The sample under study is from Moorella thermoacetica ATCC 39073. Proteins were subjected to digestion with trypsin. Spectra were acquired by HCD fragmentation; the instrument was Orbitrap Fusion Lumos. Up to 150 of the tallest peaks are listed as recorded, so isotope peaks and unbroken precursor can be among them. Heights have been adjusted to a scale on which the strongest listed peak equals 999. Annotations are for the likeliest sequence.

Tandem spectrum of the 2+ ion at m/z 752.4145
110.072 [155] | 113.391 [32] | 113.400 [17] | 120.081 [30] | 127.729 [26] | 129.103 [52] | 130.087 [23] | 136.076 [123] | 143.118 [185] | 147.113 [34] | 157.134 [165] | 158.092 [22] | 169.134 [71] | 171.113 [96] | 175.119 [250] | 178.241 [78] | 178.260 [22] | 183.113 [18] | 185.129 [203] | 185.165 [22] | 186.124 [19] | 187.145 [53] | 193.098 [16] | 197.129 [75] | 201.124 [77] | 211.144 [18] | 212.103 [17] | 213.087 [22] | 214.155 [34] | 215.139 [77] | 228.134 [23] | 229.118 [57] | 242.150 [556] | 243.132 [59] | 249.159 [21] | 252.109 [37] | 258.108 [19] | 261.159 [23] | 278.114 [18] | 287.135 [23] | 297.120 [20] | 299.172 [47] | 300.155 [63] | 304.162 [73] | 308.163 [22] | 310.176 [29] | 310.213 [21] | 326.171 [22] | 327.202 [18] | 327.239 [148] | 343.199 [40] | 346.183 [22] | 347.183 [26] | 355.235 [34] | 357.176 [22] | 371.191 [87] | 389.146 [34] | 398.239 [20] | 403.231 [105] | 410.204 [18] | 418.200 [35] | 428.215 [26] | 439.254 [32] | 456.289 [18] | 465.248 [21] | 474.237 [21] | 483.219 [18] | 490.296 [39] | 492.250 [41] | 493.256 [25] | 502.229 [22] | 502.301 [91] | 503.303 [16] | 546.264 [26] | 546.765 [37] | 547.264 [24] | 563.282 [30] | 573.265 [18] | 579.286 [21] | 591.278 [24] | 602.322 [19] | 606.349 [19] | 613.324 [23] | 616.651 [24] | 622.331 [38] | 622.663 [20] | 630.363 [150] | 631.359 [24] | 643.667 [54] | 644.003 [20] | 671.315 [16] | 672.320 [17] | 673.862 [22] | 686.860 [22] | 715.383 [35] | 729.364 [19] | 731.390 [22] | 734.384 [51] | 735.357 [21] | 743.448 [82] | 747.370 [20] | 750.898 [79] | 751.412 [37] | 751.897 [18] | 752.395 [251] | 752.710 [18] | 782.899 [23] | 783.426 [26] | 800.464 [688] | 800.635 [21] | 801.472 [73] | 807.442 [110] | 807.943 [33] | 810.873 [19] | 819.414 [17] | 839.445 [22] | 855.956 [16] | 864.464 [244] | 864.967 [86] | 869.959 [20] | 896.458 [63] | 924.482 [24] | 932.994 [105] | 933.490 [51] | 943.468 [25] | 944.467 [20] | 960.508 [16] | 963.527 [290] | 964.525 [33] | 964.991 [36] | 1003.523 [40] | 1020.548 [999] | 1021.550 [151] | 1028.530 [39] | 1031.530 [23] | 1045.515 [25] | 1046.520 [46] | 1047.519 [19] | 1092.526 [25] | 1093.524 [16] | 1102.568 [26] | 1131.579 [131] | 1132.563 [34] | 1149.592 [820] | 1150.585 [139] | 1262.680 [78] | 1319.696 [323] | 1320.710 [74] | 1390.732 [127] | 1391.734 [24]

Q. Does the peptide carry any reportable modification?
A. No, there is none to report.

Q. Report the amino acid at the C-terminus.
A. Arginine (R)

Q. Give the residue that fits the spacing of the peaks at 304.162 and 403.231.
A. Taking the difference yields 99.069, in agreement with valine (V), residue mass 99.068.

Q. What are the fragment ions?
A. y1 +R (175.119), y2 +E (304.162), y3 +V (403.231), y4 +V (502.301), y5 +Q (630.363), y6 +L (743.448), y7 +G (800.464), y8 +Y (963.527), y9 +G (1020.548), y10 +E (1149.592), y11 +L (1262.680), y12 +G (1319.696), y13 +A (1390.732), b2 +IA (185.129), b3 +G (242.150), b4 +L (355.235), y1-NH3 (158.092), y2-NH3 (287.135), y9-NH3 (1003.523), y10-H2O (1131.579), y10-NH3 (1132.563), y13-H2O++ (686.860), a2 (157.134), a3 (214.155), a4 (327.239), int(GL-CO) (143.118), int(GL) (171.113), int(VE-CO) (201.124), int(LE-CO) (215.139), int(QV) (228.134), int(VE) (229.118), int(LE) (243.132), int(GYG) (278.114), int(GLQ) (299.172), int(GLE) (300.155), int(QVV) (327.202), int(GLEG) (357.176), int(AGLE) (371.191), int(GLQV) (398.239), imm(Y) (136.076), y4 13C (503.303), y7 13C (801.472), y8 13C (964.525), y9 13C (1021.550), y10 13C (1150.585), y12 13C (1320.710), y13 13C (1391.734)

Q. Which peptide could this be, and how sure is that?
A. IAGLEGYGLQVVER (very strong, 99%)

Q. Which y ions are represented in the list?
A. y1, y2, y3, y4, y5, y6, y7, y8, y9, y10, y11, y12 and y13.

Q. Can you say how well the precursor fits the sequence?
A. Calc. m/z 752.4119, error +3.4 ppm.

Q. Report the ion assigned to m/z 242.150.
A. m/z 242.150 is due to b3, that is, the first 3 residues (IAG), charge 1+.